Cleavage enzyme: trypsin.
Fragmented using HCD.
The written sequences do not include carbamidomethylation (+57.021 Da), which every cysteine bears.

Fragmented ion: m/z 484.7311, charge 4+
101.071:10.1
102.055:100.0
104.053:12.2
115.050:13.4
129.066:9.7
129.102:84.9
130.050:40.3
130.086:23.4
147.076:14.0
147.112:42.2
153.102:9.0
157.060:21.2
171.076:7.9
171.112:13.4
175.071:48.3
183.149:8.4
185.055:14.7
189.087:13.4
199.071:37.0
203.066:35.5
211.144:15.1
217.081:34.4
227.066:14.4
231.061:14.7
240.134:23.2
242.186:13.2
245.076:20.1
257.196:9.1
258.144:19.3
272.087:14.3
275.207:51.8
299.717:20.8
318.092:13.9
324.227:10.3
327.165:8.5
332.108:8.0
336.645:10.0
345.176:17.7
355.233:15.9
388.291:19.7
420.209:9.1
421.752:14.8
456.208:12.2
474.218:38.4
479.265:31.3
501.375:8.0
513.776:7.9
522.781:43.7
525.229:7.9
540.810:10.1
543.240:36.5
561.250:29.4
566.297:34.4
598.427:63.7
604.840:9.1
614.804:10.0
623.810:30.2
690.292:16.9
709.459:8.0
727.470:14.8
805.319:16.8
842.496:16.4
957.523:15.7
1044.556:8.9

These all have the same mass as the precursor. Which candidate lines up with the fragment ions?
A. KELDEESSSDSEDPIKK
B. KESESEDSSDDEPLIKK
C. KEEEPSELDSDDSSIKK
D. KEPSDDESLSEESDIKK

Candidate B, KESESEDSSDDEPLIKK. Matched b and y ion counts: 4 for A, 21 for B, 4 for C and 5 for D.

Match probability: 0.99
Fragment ions:
| m/z | ion |
|---|---|
| 102.06 | E immonium |
| 129.10 | y1-H2O |
| 130.09 | y1-NH3 |
| 147.08 | int. SS-CO |
| 147.11 | y1 |
| 157.06 | int. SS-H2O |
| 175.07 | int. SS |
| 183.15 | int. PL-CO |
| 185.06 | int. DS-H2O |
| 189.09 | int. ES-CO |
| 199.07 | int. ES-H2O |
| 203.07 | int. DS |
| 211.14 | int. PL |
| 217.08 | int. ES |
| 227.07 | int. ED-H2O |
| 231.06 | int. DD |
| 240.13 | b2-H2O |
| 242.19 | int. IK |
| 245.08 | int. ED |
| 257.20 | y2-H2O |
| 258.14 | b2 |
| 275.21 | y2 |
| 299.72 | y5 2+ |
| 318.09 | int. SDD |
| 324.23 | int. PLI |
| 327.17 | b3-H2O |
| 332.11 | int. SED |
| 336.65 | b6-H2O 2+ |
| 345.18 | b3 |
| 355.23 | y6-H2O 2+ |
| 388.29 | y3 |
| 421.75 | y7 2+ |
| 456.21 | b4-H2O |
| 474.22 | b4 |
| 479.27 | y8 2+ |
| 501.38 | y4 |
| 513.78 | y9-H2O 2+ |
| 522.78 | y9 2+ |
| 543.24 | b5-H2O |
| 561.25 | b5 |
| 566.30 | y10 2+ |
| 598.43 | y5 |
| 614.80 | y11-H2O 2+ |
| 623.81 | y11 2+ |
| 690.29 | b6 |
| 709.46 | y6-H2O |
| 727.47 | y6 |
| 805.32 | b7 |
| 842.50 | y7 |
| 957.52 | y8 |
| 1044.56 | y9 |